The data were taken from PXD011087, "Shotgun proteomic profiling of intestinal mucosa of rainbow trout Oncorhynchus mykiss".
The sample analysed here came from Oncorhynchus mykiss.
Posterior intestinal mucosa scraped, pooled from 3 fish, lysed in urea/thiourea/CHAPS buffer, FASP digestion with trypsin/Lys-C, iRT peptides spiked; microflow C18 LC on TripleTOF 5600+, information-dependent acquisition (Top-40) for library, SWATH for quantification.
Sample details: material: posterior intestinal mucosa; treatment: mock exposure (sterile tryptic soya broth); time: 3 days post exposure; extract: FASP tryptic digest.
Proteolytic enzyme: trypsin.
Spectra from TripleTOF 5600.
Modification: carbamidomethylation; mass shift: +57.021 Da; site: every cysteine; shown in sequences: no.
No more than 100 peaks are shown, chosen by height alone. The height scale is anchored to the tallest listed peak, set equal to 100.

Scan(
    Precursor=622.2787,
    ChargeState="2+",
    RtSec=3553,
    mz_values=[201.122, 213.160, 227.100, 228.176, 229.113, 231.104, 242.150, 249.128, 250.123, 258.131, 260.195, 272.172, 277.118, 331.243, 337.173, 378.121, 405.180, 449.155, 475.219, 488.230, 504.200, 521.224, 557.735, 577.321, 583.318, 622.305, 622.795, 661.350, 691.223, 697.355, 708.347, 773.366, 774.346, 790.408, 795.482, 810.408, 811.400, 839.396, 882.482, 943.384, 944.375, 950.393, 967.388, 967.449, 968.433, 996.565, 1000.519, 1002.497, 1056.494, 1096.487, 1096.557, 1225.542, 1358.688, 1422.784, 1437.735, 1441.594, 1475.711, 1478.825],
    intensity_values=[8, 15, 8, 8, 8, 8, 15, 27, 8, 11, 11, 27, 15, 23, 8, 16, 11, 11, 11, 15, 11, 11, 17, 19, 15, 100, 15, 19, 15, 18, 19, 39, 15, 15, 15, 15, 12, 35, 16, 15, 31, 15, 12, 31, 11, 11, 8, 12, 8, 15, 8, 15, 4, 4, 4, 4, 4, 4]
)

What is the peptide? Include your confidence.
FEQMMMDALK
How sure: 0.99

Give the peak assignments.
249.128: a2
260.195: y2
277.118: b2
378.121: internal MMD
405.180: b3
449.155: internal MMDA
475.219: y8-H2O(2+)
708.347: y6
839.396: y7
967.449: y8
1096.487: y9

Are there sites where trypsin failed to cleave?
None were missed.

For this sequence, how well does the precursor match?
The deviation from the calculated m/z of 622.2796 is -1.5 ppm.